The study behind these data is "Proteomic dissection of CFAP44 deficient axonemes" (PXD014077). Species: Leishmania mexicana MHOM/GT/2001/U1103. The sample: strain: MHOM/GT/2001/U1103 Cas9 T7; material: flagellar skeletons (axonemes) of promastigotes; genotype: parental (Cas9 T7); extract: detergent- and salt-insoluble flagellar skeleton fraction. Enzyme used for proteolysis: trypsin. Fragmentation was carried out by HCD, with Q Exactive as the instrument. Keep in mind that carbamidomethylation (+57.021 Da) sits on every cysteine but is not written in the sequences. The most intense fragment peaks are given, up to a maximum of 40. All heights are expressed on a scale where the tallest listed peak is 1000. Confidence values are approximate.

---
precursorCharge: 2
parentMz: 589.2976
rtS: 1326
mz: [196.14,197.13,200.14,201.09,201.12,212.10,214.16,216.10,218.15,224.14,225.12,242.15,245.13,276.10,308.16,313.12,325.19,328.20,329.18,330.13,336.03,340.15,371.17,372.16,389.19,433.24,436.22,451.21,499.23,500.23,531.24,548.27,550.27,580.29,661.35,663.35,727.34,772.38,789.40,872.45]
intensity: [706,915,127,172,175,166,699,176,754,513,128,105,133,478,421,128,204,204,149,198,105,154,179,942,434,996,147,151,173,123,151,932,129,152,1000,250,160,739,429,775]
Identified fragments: 218.15 (y2), 433.24 (y4), 548.27 (y5), 661.35 (y6), 789.40 (y7), 242.15 (b2), 389.19 (b3), 200.14 (y2-H2O), 201.12 (y2-NH3), 328.20 (y3-H2O), 329.18 (y3-NH3), 531.24 (y5-NH3), 772.38 (y7-NH3), 872.45 (y8-CH4SO), 224.14 (b2-H2O), 225.12 (b2-NH3), 325.19 (b3-CH4SO), 371.17 (b3-H2O), 372.16 (b3-NH3), 499.23 (b4-H2O), 727.34 (b6-H2O), 214.16 (a2), 580.29 (parent-H2O++), 216.10 (internal SQ), 276.10 (internal M(ox)Q)
Call: QLM(ox)QLDSQAK
Chance of being right: 0.99
Molecular formula: C48H84N14O18S
Monoisotopic mass: 1176.5809 Da
Intensity explained: 73%
Bond coverage: 6 of 9
Protein: Uncharacterized protein (LMXM_27_1220, E9AZ25)
Neutral mass: 1176.581 Da
Residues whose order the peaks leave open: Q1-L2, S7-Q8, A9-K10